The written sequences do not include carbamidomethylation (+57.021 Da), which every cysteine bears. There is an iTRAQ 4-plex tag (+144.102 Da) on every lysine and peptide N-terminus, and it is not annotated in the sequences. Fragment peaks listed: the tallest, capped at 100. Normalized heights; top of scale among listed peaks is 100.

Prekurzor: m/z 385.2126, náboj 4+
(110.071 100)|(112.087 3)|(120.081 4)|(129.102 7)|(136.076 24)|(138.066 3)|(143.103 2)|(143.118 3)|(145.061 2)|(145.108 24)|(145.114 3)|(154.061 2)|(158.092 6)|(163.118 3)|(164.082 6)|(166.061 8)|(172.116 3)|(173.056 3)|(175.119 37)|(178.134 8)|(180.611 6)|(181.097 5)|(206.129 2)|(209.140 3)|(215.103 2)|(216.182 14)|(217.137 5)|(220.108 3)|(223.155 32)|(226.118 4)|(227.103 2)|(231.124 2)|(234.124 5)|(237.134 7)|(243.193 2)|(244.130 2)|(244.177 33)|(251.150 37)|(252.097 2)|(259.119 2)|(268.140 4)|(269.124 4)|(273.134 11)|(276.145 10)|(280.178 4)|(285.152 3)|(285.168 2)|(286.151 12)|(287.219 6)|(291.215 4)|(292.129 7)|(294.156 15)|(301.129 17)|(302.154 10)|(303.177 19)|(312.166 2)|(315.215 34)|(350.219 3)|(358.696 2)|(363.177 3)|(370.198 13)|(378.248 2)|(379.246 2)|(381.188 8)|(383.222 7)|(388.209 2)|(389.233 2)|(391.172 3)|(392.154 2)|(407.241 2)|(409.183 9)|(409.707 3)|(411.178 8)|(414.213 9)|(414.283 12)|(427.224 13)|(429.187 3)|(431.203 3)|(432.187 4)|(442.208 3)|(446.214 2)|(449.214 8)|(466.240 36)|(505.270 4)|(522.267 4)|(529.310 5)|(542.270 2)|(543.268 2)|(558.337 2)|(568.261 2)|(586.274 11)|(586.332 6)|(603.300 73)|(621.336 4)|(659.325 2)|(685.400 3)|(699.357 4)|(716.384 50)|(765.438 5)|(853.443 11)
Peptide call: VAVN[+0.9840]GVHLHYQR (high, 99%)
Mods: deamidation on N4
Molecular formula: C66[13C]3H108N21[15N]O18
Calculated monoisotopic mass: 1536.8283 Da
Precursor error: -4.5 ppm
Share of listed intensity explained: 78%
Bond coverage: 11 of 11
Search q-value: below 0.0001
Protein match: Serine hydrolase BPHL (Bphl, Q8R164)
Location: 44-55
Protein's organism: Mus musculus
Measured neutral mass: 1536.821 Da
Annotated peaks: 110.071 -> immonium H; 112.087 -> immonium R-17; 136.076 -> immonium Y; 145.061 -> internal N[+0.9840]G-28; 145.108 -> whole tag; 158.092 -> y1-17; 173.056 -> internal N[+0.9840]G; 175.119 -> y1; 209.140 -> internal VH-28; 215.103 -> internal VN[+0.9840]; 216.182 -> a1; 223.155 -> internal HL-28; 237.134 -> internal VH; 244.177 -> b1; 251.150 -> internal HL; 273.134 -> internal HY-28; 285.152 -> y6^3; 285.168 -> y2-18; 286.151 -> y2-17; 287.219 -> a2; 292.129 -> internal YQ; 294.156 -> internal GVH; 301.129 -> internal HY; 302.154 -> y4^2; 303.177 -> y2; 315.215 -> b2; 350.219 -> internal VHL; 358.696 -> y5^2; 388.209 -> internal HLH; 407.241 -> internal GVHL; 409.183 -> internal N[+0.9840]GVH; 414.213 -> internal LHY; 414.283 -> b3; 427.224 -> y6^2; 429.187 -> internal HYQ; 449.214 -> y3-17; 466.240 -> y3; 505.270 -> y8^2; 529.310 -> b4; 542.270 -> internal LHYQ; 558.337 -> a5; 586.274 -> y4-17; 586.332 -> b5; 603.300 -> y4; 685.400 -> b6; 699.357 -> y5-17; 716.384 -> y5; 853.443 -> y6

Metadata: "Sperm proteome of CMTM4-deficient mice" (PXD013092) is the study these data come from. Origin (species): Mus musculus. Sample conditions: material: sperm; itraq mix: Cmtm4 knockout and wild type. enzyme=trypsin. Measurements were performed with Q Exactive as the instrument.